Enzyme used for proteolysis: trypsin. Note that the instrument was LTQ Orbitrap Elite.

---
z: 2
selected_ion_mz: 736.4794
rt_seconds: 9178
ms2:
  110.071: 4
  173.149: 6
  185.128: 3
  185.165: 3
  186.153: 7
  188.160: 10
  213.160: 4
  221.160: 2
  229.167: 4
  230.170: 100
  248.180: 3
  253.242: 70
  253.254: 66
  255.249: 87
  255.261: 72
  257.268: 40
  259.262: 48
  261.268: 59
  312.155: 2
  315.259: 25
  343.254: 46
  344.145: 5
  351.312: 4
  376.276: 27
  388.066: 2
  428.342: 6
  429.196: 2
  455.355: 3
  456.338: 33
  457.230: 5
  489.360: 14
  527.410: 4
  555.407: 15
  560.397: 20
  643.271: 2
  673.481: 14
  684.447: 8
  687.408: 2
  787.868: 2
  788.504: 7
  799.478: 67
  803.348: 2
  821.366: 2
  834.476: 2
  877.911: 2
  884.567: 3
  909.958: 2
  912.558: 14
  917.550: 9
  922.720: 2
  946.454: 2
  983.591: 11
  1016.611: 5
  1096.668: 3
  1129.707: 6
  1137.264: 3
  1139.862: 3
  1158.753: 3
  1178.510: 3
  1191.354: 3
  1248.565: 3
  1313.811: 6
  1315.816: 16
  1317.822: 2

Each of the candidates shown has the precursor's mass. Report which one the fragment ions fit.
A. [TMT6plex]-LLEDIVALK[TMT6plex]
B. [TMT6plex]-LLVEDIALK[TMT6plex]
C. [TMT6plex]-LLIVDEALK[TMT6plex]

B: [TMT6plex]-LLVEDIALK[TMT6plex].

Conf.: almost certain, 99%
Peak annotations: whole tag 230.170; a(1) 315.259; b(1) 343.254; internal-VED 344.145; y(1) 376.276; a(2) 428.342; internal-EDIA 429.196; b(2) 456.338; internal-LVED 457.230; y(2) 489.360; a(3) 527.410; b(3) 555.407; y(3) 560.397; y(4) 673.481; b(4) 684.447; y(5) 788.504; b(5) 799.478; a(6) 884.567; b(6) 912.558; y(6) 917.550; b(7) 983.591; y(7) 1016.611; y(8) 1129.707